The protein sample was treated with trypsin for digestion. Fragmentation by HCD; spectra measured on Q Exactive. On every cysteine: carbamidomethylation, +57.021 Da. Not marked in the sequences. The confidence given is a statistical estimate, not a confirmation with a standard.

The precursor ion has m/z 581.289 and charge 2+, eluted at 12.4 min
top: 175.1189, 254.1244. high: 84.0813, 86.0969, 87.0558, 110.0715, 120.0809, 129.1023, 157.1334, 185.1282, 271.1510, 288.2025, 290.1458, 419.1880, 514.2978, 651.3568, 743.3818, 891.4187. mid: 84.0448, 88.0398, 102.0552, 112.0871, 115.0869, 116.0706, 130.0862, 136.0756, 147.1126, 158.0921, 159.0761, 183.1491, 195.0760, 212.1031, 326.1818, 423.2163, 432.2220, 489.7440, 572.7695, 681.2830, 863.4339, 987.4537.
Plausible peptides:
1) NRPIFDEDR - very high, 99%
Calculated monoisotopic mass: 1160.5574 Da
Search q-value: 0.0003
Annotation: 175.1189: y_1, 254.1244: b_2-NH3, 86.0969: imm(L/I), 120.0809: imm(F), 891.4187: y_7, 290.1458: y_2, 271.1510: b_2, 87.0558: a_1, 743.3818: b_6, 419.1880: y_3, 158.0921: y_1-NH3, 572.7695: prec-NH3²⁺, 987.4537: b_8, 112.0871: imm(R-NH3), 681.2830: y_5, 84.0448: imm(E-H2O), 88.0398: imm(D), 102.0552: imm(E)